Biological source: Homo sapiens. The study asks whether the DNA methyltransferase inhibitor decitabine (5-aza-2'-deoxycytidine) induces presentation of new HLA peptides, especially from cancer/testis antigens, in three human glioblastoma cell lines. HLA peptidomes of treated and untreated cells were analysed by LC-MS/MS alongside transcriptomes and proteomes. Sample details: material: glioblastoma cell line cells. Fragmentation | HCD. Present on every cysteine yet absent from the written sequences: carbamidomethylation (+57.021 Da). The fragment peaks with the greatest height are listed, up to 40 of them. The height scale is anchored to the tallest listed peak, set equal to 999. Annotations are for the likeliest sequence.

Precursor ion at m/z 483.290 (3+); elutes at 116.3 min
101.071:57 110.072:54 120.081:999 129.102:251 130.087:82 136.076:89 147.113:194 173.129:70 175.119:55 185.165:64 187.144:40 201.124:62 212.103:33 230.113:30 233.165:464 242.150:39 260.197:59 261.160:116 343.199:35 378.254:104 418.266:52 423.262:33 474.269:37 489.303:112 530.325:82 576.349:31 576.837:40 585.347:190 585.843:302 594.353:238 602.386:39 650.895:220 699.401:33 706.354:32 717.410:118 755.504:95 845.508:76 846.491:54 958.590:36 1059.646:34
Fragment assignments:
- y1 +K, 147.113
- y2 +I, 260.197
- y4 +SA, 418.266
- y5 +A, 489.303
- y6 +I, 602.386
- y7 +D, 717.410
- y8 +K, 845.508
- y8 2+, 423.262
- y9 +I, 958.590
- y10 +T, 1059.646
- y10 2+, 530.325
- y11 2+ +Q, 594.353
- y12 2+ +L, 650.895
- b2 +FL, 261.160
- y1-H2O, 129.102
- y1-NH3, 130.087
- y4-NH3 2+, 201.124
- y7-H2O, 699.401
- y11-NH3 2+, 585.843
- a2, 233.165
- int. QT-H2O, 212.103
- int. QT, 230.113
- int. LQ, 242.150
- int. LQT, 343.199
- imm Q, 101.071
- imm F, 120.081
Call: FLQTIKDIASAIK (99%)
Formula: C67H114N16O19 | Share of listed intensity explained: 80% | Protein's organism: Homo sapiens | Measured neutral mass: 1446.848 Da